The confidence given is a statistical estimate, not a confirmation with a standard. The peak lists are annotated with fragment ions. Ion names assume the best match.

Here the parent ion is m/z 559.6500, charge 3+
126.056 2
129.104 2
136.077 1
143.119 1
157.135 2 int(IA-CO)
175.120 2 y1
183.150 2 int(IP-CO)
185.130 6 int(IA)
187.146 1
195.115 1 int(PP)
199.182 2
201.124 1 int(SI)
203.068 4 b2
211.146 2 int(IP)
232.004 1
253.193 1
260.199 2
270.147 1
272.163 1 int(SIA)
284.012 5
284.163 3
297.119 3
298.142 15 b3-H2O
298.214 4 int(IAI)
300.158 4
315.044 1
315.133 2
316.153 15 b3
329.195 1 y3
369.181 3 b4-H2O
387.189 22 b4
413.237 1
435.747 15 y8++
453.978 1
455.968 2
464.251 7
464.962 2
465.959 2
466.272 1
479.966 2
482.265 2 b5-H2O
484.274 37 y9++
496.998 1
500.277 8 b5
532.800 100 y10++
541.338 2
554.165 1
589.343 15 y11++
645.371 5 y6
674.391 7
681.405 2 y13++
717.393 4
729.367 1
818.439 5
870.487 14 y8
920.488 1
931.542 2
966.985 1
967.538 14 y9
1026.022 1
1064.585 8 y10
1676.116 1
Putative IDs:
1) DSIAIIPPPQSTKPGR: confident
Elemental formula: C74H125N21O23 | Error: +1.5 ppm | Intensity explained: 79% | Taxon: Homo sapiens

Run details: Sample origin: Homo sapiens. Ions fragmented via HCD.